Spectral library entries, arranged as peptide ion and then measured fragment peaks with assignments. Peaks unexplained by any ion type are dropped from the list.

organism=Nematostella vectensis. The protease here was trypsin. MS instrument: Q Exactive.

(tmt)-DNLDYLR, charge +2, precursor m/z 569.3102
* moz=112.087 I=14 assignment=imm. R-NH3
* moz=136.075 I=35 assignment=imm. Y
* moz=158.092 I=23 assignment=y1-NH3+
* moz=175.119 I=100 assignment=y1+
* moz=230.169 I=62 assignment=cleaved tag
* moz=271.175 I=7 assignment=y2-NH3+
* moz=288.203 I=5 assignment=y2+
* moz=345.197 I=13 assignment=b1+
* moz=451.264 I=51 assignment=y3+
* moz=459.240 I=11 assignment=b2+
* moz=544.329 I=4 assignment=a3+
* moz=572.322 I=15 assignment=b3+
* moz=687.348 I=89 assignment=b4+
* moz=793.418 I=18 assignment=y6+
* moz=822.416 I=6 assignment=a5+
* moz=850.409 I=33 assignment=b5+
ID confidence: 98%

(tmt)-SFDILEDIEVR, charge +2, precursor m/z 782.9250
* moz=102.055 I=7 assignment=imm. E
* moz=112.087 I=4 assignment=imm. R-NH3
* moz=120.080 I=6 assignment=imm. F
* moz=157.108 I=3 assignment=y1-H2O+
* moz=158.092 I=15 assignment=y1-NH3+
* moz=175.118 I=81 assignment=y1+
* moz=201.122 I=10 assignment=int. DI-CO
* moz=215.137 I=2 assignment=int. LE-CO
* moz=229.118 I=4 assignment=int. DI
* moz=230.169 I=45 assignment=cleaved tag
* moz=243.133 I=9 assignment=int. LE
* moz=245.076 I=4 assignment=int. ED
* moz=257.160 I=15 assignment=y2-NH3+
* moz=274.186 I=100 assignment=y2+
* moz=289.206 I=7 assignment=a1+
* moz=317.201 I=24 assignment=b1+
* moz=358.159 I=9 assignment=int. LED
* moz=386.203 I=3 assignment=y3-NH3+
* moz=403.233 I=9 assignment=y3+
* moz=436.275 I=5 assignment=a2+
* moz=464.269 I=8 assignment=b2+
* moz=471.243 I=2 assignment=int. DILE
* moz=487.202 I=3 assignment=int. EDIE
* moz=516.312 I=78 assignment=y4+
* moz=579.295 I=92 assignment=b3+
* moz=631.338 I=16 assignment=y5+
* moz=664.384 I=3 assignment=a4+
* moz=692.379 I=41 assignment=b4+
* moz=760.379 I=8 assignment=y6+
* moz=773.918 I=12 assignment=precursor-H2O++
* moz=805.461 I=26 assignment=b5+
* moz=873.461 I=11 assignment=y7+
* moz=906.509 I=2 assignment=a6+
* moz=934.504 I=16 assignment=b6+
* moz=986.547 I=44 assignment=y8+
* moz=1031.518 I=3 assignment=b7-H2O+
* moz=1049.530 I=91 assignment=b7+
* moz=1101.574 I=10 assignment=y9+
* moz=1134.616 I=3 assignment=a8+
* moz=1162.613 I=15 assignment=b8+
* moz=1248.639 I=11 assignment=y10+
* moz=1263.660 I=3 assignment=a9+
* moz=1291.655 I=30 assignment=b9+
ID confidence: 99%

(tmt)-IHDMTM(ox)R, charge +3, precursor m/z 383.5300
* moz=104.053 I=10 assignment=imm. M
* moz=110.071 I=100 assignment=imm. H
* moz=112.087 I=4 assignment=imm. R-NH3
* moz=157.108 I=1 assignment=y1-H2O+
* moz=158.092 I=7 assignment=y1-NH3+
* moz=175.118 I=20 assignment=y1+
* moz=219.079 I=7 assignment=int. DM-CO
* moz=230.169 I=30 assignment=cleaved tag
* moz=247.073 I=3 assignment=int. DM
* moz=253.092 I=4 assignment=int. HD
* moz=258.155 I=10 assignment=y2-CH4SO+
* moz=315.258 I=24 assignment=a1+
* moz=322.153 I=2 assignment=y2+
* moz=343.253 I=59 assignment=b1+
* moz=359.202 I=31 assignment=y3-CH4SO+
* moz=423.200 I=7 assignment=y3+
* moz=452.316 I=84 assignment=a2+
* moz=480.311 I=67 assignment=b2+
* moz=490.242 I=30 assignment=y4-CH4SO+
* moz=554.240 I=2 assignment=y4+
* moz=567.343 I=11 assignment=a3+
* moz=595.337 I=71 assignment=b3+
* moz=605.269 I=27 assignment=y5-CH4SO+
* moz=669.267 I=2 assignment=y5+
* moz=698.382 I=1 assignment=a4+
* moz=726.377 I=3 assignment=b4+
* moz=742.327 I=6 assignment=y6-CH4SO+
* moz=809.415 I=3 assignment=b5-H2O+
ID confidence: 99%

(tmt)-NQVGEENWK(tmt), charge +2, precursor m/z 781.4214
* moz=159.091 I=4 assignment=imm. W
* moz=230.169 I=100 assignment=cleaved tag
* moz=316.217 I=11 assignment=a1+
* moz=344.212 I=36 assignment=b1+
* moz=376.274 I=31 assignment=y1+
* moz=444.275 I=14 assignment=a2+
* moz=472.270 I=43 assignment=b2+
* moz=543.343 I=12 assignment=a3+
* moz=562.353 I=15 assignment=y2+
* moz=571.337 I=21 assignment=b3+
* moz=628.358 I=8 assignment=b4+
* moz=676.395 I=13 assignment=y3+
* moz=729.408 I=5 assignment=a5+
* moz=757.402 I=12 assignment=b5+
* moz=805.436 I=9 assignment=y4+
* moz=886.443 I=10 assignment=b6+
* moz=991.501 I=21 assignment=y6+
* moz=1000.486 I=9 assignment=b7+
* moz=1090.567 I=6 assignment=y7+
ID confidence: 99%

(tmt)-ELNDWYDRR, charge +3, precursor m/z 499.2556
* moz=102.055 I=3 assignment=imm. E
* moz=112.087 I=12 assignment=imm. R-NH3
* moz=158.092 I=3 assignment=y1-NH3+
* moz=159.091 I=49 assignment=imm. W
* moz=175.119 I=37 assignment=y1+
* moz=215.113 I=2 assignment=y3-NH3++
* moz=223.627 I=2 assignment=y3++
* moz=230.170 I=12 assignment=cleaved tag
* moz=305.158 I=4 assignment=y4++
* moz=313.209 I=4 assignment=y2-H2O+
* moz=314.193 I=12 assignment=y2-NH3+
* moz=331.219 I=100 assignment=y2+
* moz=359.212 I=20 assignment=b1+
* moz=429.219 I=9 assignment=y3-NH3+
* moz=435.199 I=2 assignment=int. YDR
* moz=444.300 I=2 assignment=a2+
* moz=446.246 I=2 assignment=y3+
* moz=472.296 I=12 assignment=b2+
* moz=493.580 I=2 assignment=precursor-NH3+++
* moz=586.338 I=11 assignment=b3+
* moz=591.299 I=3 assignment=y4-H2O+
* moz=592.283 I=15 assignment=y4-NH3+
* moz=609.309 I=2 assignment=y4+
* moz=684.341 I=3 assignment=b4-NH3+
* moz=701.365 I=48 assignment=b4+
* moz=778.362 I=10 assignment=y5-NH3+
* moz=795.388 I=57 assignment=y5+
* moz=887.444 I=3 assignment=b5+
* moz=893.388 I=2 assignment=y6-NH3+
* moz=1137.542 I=4 assignment=y8+
* moz=1165.537 I=6 assignment=b7+
ID confidence: 99%